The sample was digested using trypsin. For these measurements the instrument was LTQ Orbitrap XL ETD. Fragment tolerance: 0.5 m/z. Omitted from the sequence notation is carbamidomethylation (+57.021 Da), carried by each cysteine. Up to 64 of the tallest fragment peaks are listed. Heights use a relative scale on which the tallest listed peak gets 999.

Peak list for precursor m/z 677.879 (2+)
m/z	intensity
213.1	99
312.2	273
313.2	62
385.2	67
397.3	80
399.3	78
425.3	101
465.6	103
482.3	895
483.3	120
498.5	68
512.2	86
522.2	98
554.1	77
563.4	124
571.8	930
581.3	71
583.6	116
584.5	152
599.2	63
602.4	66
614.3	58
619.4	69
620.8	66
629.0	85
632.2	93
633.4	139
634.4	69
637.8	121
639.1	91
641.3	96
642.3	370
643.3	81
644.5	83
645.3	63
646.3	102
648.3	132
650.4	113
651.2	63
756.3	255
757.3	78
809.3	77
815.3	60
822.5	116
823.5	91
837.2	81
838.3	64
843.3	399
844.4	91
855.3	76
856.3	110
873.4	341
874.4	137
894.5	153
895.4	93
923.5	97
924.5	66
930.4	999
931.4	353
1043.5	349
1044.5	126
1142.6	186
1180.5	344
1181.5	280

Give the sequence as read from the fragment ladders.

Precursor at m/z 677.879 and 2+, hence neutral mass 1353.743 Da.

y series read C-terminus first; origin at water plus a proton (19.018):
y(n) 385.2: +366.2 = a gap of unknown composition
y(n) 482.3: +97.1 = P
y(n) 642.3: +160.0 = C(+57.02)
y(n) 756.3: +114.0 = N
y(n) 843.3: +87.0 = S
y(n) 930.4: +87.1 = S
y(n) 1043.5: +113.1 = L/I
y(n) 1142.6: +99.1 = V
Whole peptide (MH+) minus the last y ion: 212.2 = a gap that fits D + P, or L/I + V (order open)

Reading the b ions from the N-terminus, with a proton (1.007) as the start:
b2 213.1: +212.1 = a gap that fits D + P, or L/I + V (order open)
b3 312.2: +99.1 = V
b4 425.3: +113.1 = L/I
b5 512.2: +86.9 = S
b6 599.2: +87.0 = S
b8 873.4: +274.2 = a gap that fits C(+57.02) + N, or H + H (order open)
b(n) 1180.5: +307.1 = a gap that fits C(+57.02) + F, or C(+57.02) + M(+15.99) (order open)
MH+ minus water minus the last b ion: 156.2 = R

Between the cleavages of b 1180.5 and y 385.2, by the precursor mass: 209.9 = a gap that fits L/I + P (order open)

So far the sequence reads <gap 212.1>VLSSNCP<gap 209.9>R, with masses in place of the unread parts. Mass does not tell L from I, so L stands for either.

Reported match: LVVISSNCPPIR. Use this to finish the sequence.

Gap 212.1 -> LV (212.152)
Gap 209.9 -> PI (210.137)
Peptide mass: 1353.744 Da (calculated).

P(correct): 99%
Peak labels:
- 930.4: y(8)
- 571.8: y(10)^2+
- 482.3: y(4)
- 843.3: y(7)
- 642.3: y(5)
- 931.4: y(8) M+1
- 1043.5: y(9)
- 1180.5: b(11)
- 873.4: b(8)
- 1181.5: b(11) M+1
- 312.2: b(3)
- 756.3: y(6)
- 1142.6: y(10)
- 874.4: b(8) M+1
- 1044.5: y(9) M+1
- 483.3: y(4) M+1
- 856.3: b(8)-NH3
- 465.6: y(8)^2+
- 425.3: b(4)
- 213.1: b(2)
- 522.2: y(9)^2+
- 844.4: y(7) M+1
- 512.2: b(5)
- 643.3: y(5) M+1
- 397.3: a(4)
- 757.3: y(6) M+1
- 855.3: b(8)-H2O
- 581.3: b(6)-H2O
- 385.2: y(3)
- 599.2: b(6)